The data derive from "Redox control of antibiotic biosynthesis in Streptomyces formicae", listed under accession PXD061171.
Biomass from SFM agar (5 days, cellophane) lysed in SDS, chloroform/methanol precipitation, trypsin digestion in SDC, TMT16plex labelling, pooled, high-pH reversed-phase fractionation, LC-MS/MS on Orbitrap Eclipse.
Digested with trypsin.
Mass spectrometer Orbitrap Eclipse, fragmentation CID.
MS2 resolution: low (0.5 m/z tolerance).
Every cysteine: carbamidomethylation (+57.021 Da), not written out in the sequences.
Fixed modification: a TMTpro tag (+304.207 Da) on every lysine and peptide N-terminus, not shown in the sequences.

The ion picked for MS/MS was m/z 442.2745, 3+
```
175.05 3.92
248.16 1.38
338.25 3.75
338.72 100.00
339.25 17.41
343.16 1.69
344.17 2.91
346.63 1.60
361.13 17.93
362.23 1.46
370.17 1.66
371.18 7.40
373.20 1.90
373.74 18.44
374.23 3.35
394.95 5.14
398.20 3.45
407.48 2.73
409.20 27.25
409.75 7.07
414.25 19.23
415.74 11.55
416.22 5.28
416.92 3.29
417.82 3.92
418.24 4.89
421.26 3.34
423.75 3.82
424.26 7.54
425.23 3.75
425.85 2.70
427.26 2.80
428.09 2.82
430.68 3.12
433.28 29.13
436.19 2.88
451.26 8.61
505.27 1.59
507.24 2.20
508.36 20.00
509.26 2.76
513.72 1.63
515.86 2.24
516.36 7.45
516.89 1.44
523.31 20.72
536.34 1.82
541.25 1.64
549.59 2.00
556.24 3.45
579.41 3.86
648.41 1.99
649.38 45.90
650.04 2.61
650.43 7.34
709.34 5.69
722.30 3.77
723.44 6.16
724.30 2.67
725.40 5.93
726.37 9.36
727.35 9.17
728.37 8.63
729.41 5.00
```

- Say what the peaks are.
  y_4++ (338.72), b_5++ (373.74), b_6++ (409.20), y_6++ (423.75), y_1-H2O (433.28), y_1 or a_2 (451.26), y_2 (508.36), y_2 iso1 (509.26), y_3 (579.41), b_4 (649.38)

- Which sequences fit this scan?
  {"SSGLPAGK": "confident"}

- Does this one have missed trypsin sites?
  Missed cleavages: none.

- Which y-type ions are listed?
  y2, y3, y4 and y6.

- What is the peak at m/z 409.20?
  The identity of the m/z 409.20 peak is b_6++: the first 6 residues (SSGLPA), charge 2+.